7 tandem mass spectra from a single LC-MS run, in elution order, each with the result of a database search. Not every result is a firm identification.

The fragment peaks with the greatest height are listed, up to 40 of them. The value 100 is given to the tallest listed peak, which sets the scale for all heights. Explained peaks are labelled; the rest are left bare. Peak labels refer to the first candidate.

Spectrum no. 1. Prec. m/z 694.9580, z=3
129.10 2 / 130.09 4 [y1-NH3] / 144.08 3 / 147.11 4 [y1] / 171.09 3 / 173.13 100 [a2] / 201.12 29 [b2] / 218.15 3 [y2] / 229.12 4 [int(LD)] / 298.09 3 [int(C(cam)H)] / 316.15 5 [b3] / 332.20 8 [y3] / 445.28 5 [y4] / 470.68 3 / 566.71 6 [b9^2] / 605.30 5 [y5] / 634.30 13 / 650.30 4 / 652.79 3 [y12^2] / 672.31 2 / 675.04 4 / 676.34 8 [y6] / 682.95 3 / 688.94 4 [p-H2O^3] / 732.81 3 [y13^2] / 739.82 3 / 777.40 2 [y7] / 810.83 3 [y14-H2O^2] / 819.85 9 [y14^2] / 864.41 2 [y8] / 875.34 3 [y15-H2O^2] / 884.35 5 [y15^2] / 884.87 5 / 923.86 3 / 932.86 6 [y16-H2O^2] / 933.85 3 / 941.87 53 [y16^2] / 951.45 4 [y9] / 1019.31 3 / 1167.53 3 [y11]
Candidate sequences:
1. SLDEC(pam)C(cam)HSESSTAC(cam)LNAK: 0.90
Calculated monoisotopic mass: 2081.8452 Da | Backbone bonds with an ion: 15 of 17 | Observed mass: 2081.852 Da

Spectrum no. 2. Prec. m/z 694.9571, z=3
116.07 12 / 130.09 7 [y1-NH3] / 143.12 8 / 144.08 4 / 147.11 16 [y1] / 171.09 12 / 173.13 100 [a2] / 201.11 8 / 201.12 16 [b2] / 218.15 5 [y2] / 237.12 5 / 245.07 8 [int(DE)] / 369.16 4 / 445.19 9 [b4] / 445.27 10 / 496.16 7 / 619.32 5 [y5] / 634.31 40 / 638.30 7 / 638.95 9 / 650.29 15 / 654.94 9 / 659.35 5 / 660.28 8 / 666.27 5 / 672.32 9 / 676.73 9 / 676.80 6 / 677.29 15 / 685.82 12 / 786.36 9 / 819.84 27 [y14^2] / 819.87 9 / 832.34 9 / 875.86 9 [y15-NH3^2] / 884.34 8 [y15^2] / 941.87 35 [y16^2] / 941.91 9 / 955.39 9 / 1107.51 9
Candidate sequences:
1. SLDEC(cam)C(cam)HSESSTAC(pam)LNAK: 0.35
Observed mass: 2081.849 Da

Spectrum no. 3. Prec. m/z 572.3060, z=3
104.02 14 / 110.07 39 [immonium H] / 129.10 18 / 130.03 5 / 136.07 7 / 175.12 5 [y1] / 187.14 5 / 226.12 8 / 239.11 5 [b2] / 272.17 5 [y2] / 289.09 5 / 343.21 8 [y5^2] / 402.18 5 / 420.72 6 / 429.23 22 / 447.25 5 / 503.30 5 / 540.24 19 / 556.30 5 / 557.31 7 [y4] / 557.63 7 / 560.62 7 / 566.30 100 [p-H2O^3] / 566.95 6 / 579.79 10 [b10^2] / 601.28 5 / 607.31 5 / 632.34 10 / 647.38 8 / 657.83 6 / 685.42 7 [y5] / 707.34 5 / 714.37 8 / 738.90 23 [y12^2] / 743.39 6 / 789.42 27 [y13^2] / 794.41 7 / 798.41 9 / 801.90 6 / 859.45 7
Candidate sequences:
1. HTLNQIDSVKVWPR and a sodium ion in place of a proton (+21.982 Da), position not fixed by the fragments: 0.40
Observed mass: 1713.896 Da

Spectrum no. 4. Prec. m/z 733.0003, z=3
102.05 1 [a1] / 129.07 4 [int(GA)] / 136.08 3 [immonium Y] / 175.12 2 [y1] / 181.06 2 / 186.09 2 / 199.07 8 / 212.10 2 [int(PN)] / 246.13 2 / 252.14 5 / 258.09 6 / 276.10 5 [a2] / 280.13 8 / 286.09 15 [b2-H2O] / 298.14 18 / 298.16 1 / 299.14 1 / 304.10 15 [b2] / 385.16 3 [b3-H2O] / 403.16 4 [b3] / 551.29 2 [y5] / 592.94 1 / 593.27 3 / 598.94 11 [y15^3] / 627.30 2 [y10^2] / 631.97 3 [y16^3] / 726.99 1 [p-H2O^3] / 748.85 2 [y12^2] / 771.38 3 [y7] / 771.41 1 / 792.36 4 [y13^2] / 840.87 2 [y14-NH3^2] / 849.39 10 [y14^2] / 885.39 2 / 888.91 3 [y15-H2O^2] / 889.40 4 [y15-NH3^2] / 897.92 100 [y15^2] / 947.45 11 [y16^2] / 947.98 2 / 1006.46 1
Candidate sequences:
1. EC(pam)VPNSNERYYGYTGAFR: 0.75
Observed mass: 2195.979 Da

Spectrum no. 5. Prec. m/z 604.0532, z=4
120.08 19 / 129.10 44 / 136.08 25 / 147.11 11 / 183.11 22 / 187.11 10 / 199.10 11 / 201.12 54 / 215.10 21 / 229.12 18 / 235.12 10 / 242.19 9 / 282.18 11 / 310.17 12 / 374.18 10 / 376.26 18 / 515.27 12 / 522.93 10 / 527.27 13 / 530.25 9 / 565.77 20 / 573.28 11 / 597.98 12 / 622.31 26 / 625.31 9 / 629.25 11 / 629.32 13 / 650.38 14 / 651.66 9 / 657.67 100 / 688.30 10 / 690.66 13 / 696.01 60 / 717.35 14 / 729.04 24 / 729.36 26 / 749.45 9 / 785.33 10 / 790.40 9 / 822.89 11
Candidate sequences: no confident match
Observed mass: 2412.184 Da

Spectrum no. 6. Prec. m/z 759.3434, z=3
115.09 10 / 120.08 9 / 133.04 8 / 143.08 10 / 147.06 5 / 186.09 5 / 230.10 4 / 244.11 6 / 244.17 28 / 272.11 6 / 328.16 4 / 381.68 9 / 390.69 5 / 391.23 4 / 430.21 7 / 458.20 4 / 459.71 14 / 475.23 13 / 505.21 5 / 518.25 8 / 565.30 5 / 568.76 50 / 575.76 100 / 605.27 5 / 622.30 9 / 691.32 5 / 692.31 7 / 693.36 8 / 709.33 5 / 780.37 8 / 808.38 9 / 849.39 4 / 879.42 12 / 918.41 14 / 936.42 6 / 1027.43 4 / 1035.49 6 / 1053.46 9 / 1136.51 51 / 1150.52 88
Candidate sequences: unknown
Observed mass: 2275.008 Da

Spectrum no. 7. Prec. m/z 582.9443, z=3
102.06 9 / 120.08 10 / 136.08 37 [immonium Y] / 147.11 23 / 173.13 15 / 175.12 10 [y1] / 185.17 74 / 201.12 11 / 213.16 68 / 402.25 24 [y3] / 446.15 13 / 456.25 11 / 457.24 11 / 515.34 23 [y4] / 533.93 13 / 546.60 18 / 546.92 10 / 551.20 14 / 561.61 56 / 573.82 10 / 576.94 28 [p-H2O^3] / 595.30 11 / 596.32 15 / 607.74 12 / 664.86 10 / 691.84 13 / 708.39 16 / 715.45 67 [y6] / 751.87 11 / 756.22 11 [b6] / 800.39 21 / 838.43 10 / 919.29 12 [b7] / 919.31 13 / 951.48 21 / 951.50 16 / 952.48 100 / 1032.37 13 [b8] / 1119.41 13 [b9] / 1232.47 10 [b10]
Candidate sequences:
1. MPC(cam)TEDYLSLILNR and a sodium ion in place of a proton (+21.982 Da), position not fixed by the fragments: 0.90
Observed mass: 1745.811 Da

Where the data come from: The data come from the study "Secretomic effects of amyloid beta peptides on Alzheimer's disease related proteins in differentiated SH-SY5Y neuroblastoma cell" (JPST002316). The sample comes from Homo sapiens. Conditions of this sample: strain: SH-SY5Y; material: culture medium (secretome); differentiation: retinoic acid and BDNF; dose: 100 µg/mL; medium: DMEM with 10% FBS; method: nanoLC ZenoTOF 7600 DDA. For digestion, trypsin was used. MS2 fragmentation method: HCD.